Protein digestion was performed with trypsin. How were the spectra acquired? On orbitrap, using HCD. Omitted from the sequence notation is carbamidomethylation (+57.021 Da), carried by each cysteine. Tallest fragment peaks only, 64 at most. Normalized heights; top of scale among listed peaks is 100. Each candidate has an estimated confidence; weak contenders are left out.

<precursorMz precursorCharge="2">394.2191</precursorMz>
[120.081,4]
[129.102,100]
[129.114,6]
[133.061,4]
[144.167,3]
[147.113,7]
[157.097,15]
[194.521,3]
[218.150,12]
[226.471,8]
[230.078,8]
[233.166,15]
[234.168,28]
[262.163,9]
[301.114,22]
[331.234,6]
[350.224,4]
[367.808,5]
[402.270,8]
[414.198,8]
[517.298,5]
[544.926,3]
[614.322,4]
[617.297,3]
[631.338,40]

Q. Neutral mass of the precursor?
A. It comes to 786.424 Da, via (m/z − 1.00728) × 2.

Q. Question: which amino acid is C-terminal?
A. It is lysine (K).

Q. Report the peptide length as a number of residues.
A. The peptide is 8 residues long.

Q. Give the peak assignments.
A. y1 = 147.11, y2 = 218.15, y3 = 331.23, y4 = 402.27, y5 = 517.30, y6 = 631.34, b2 = 157.10, a2 = 129.10, int. ND = 230.08, int. NDA = 301.11, int. NDAI = 414.20

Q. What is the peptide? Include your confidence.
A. GVNDAIAK
Confidence: very strong
Not ruled out: n/a

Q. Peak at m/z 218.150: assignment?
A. The ion observed at m/z 218.150 is y2. It represents the last 2 residues (AK), charge 1+.

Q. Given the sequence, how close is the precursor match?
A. The computed m/z is 394.2191; the error is therefore +0.1 ppm.

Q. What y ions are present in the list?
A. y1, y2, y3, y4, y5 and y6.